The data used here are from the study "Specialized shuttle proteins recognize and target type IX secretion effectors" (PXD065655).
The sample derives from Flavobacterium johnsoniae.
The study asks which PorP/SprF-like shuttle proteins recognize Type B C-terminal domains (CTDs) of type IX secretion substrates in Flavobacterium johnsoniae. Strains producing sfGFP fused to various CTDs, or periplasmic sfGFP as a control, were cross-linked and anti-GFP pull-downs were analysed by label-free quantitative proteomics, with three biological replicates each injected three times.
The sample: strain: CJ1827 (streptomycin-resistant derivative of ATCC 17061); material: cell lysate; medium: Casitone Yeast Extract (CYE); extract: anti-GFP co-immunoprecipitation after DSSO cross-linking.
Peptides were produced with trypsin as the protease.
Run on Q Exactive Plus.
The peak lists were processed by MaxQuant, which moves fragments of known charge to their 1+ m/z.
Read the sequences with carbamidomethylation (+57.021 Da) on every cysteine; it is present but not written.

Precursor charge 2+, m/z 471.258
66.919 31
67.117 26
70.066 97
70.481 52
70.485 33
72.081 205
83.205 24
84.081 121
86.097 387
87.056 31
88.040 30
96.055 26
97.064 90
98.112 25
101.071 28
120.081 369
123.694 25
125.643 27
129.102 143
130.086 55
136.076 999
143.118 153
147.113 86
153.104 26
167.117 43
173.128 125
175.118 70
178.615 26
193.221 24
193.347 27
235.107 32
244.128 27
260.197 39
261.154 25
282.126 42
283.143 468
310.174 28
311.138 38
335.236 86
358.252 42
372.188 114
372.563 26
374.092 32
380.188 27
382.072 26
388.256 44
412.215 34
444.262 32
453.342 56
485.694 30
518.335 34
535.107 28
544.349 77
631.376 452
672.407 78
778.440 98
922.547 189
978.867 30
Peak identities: y_1 +K (147.113), y_2 +L (260.197), y_3 +Q (388.256), y_5 +GV (544.349), y_6 +S (631.376), y_7 +F (778.440), b_2 +YF (311.138), y_1-H2O (129.102), y_1-NH3 (130.086), a_2 (283.143), internal FS (235.107), internal SGV (244.128), internal SGVQ (372.188), imm V (72.081), imm K-NH3 (84.081), imm L/I (86.097), imm Q (101.071), imm F (120.081), imm Y (136.076)
Putative peptide: YFSGVQLK, almost certain, 99%
Elemental formula: C45H68N10O12; Cleavages seen: 6 of 7; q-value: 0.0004; Observed mass: 940.501 Da